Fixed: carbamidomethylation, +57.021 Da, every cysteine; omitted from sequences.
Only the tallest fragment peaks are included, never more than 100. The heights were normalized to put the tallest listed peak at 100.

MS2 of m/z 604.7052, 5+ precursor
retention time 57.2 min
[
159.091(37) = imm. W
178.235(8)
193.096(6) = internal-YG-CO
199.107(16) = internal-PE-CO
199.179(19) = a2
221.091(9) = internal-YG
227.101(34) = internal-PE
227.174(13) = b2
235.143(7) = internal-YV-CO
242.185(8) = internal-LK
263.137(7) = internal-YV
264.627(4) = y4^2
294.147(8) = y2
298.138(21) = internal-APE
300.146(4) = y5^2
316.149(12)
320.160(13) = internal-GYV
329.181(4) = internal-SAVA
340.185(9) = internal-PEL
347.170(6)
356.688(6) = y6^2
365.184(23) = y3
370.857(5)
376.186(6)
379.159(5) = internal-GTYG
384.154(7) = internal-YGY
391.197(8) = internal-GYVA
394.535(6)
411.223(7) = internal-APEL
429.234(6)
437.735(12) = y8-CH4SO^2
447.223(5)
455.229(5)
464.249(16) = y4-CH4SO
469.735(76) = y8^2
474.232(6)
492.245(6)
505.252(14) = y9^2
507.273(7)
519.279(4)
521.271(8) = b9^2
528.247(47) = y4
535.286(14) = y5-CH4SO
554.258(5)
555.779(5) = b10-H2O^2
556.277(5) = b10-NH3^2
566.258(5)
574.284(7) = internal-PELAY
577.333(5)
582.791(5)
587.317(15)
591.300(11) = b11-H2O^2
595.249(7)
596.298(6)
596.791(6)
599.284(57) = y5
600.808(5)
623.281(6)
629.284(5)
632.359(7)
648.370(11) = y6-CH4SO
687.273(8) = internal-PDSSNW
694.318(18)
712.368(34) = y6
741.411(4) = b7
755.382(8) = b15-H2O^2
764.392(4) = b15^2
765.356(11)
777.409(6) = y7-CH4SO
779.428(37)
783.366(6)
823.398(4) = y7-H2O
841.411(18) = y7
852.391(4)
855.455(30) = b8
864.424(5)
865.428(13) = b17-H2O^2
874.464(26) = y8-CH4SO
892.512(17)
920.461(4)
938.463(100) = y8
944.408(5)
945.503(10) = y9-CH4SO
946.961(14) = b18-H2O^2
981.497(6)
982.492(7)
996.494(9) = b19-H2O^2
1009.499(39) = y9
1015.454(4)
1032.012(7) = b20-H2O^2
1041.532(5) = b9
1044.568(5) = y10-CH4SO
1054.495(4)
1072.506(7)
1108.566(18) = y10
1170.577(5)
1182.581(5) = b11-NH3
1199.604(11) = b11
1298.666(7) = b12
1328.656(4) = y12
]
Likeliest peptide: LLKPDSSNWSAVAGTYGYVAPELAYAM[+15.9949]K picked at isotope +1
Confidence in the match: secure, 99%
Mods: oxidation on M27
Formula: C138H208N32O42S
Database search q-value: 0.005
Observed mass: 3018.490 Da (M+1 peak)

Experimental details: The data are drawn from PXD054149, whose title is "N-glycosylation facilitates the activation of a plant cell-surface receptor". The material is from Arabidopsis thaliana. Conditions of this sample: material: seedlings, MIK2-HA gel band; genotype: 35S::MIK2-HA overexpression; time: 2 weeks; medium: 1/2 MS plates; extract: anti-HA immunoprecipitation, in-gel trypsin digest. The protein sample was treated with trypsin for digestion. These are HCD spectra acquired on Orbitrap Fusion Lumos.